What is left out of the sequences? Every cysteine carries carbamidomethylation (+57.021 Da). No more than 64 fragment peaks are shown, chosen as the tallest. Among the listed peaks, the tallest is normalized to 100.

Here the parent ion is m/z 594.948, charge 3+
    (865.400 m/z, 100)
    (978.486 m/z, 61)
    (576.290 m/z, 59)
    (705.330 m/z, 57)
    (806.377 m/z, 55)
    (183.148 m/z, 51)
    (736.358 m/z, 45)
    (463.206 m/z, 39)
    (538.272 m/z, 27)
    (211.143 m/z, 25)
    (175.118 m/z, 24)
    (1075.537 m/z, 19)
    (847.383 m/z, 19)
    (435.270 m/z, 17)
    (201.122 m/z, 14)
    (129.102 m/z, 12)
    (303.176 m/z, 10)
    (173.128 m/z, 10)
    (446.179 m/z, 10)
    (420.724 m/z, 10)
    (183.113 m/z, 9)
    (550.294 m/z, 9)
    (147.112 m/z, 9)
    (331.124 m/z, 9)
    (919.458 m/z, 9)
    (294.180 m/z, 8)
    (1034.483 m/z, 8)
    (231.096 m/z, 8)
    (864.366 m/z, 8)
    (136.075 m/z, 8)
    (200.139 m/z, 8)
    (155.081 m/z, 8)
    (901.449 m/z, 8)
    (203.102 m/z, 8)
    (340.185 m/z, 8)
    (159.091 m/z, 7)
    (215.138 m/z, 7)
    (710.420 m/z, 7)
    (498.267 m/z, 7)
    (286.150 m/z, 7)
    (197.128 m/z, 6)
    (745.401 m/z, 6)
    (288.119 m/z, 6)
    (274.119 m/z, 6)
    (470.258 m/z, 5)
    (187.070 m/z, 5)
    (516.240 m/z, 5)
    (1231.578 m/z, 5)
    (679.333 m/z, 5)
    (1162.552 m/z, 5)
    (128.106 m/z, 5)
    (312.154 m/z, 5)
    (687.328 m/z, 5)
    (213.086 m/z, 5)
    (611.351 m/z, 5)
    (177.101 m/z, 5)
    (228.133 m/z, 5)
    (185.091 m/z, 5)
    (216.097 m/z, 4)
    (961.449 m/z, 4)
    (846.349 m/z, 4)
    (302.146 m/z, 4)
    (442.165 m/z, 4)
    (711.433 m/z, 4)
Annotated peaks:
173.128 a2
175.118 y1
183.113 b2-H2O
201.122 b2
216.097 int SGA
286.150 y2-NH3
288.119 int TEG
303.176 y2
312.154 b3-H2O
331.124 int SGAD
446.179 y3-NH3
463.206 y3
516.240 b5-H2O
576.290 y4
687.328 y5-H2O
705.330 y5
806.377 y6
864.366 b9
901.449 y7-H2O
919.458 y7
1034.483 y8
1162.552 y10
1231.578 y11-H2O
Candidate peptides:
- VTEGFSGADLTEICQR (prob. 99%)
Modifications: only the fixed ones
Formula: C74H119N21O28S
Calculated mass: 1781.8254 Da
Share of listed intensity explained: 39%
Backbone bonds with an ion: 10 of 15
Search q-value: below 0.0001
From protein: VCP (MEDL_2453, A0A8S3PVZ6)
Location: 583-598
Neutral mass: 1781.822 Da
Order taken from the database: V1-T2, E3-S6, G7-A8

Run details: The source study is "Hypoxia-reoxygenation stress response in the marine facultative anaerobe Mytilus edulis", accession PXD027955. Species sampled: Mytilus edulis. Sample conditions: material: digestive gland mitochondria; extract: phosphoprotein enrichment; treatment: hypoxia-reoxygenation (10 min anoxia, 15 min reoxygenation). Protease used: trypsin. Data were collected on Q Exactive.